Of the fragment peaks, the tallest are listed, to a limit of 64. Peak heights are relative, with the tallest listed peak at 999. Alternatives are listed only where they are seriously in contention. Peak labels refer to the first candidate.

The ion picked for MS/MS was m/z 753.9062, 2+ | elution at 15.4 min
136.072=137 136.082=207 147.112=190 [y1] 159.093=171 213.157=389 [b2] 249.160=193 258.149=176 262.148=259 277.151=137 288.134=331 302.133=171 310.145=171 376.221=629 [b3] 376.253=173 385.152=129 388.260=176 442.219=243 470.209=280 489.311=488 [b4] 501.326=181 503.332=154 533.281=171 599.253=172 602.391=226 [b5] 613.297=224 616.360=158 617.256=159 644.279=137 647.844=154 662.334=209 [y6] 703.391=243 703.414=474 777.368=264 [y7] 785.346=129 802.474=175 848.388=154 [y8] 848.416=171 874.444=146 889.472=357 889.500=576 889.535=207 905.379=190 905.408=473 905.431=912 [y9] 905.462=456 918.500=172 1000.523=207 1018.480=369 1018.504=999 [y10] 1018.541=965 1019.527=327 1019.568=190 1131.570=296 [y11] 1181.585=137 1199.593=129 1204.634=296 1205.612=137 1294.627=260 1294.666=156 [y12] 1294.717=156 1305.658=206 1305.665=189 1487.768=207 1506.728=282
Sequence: LVYLLGADETGIDK, probability 99%
Chemical formula: C68H111N15O23
Error: +0.1 ppm
Backbone bonds with an ion: 8 of 13
Observed mass: 1505.798 Da
Stretches of unproven order: L1-V2, E9-D13

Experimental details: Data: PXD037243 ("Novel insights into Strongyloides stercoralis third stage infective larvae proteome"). Taxon: Strongyloides stercoralis. The study characterises the proteome of Strongyloides stercoralis infective third-stage larvae (iL3) cultured from the stool of an infected person. Identified proteins were annotated by GO and InterPro terms and screened for low homology and predicted B-cell epitopes to propose serodiagnostic candidates. There is no comparison between conditions. Experimental condition: material: infective third-stage larvae (iL3); time: 3 days agar plate culture; extract: RapiGest SF in TEAB lysate, tryptic digest. The proteins were cleaved with trypsin. MS used: TripleTOF 5600.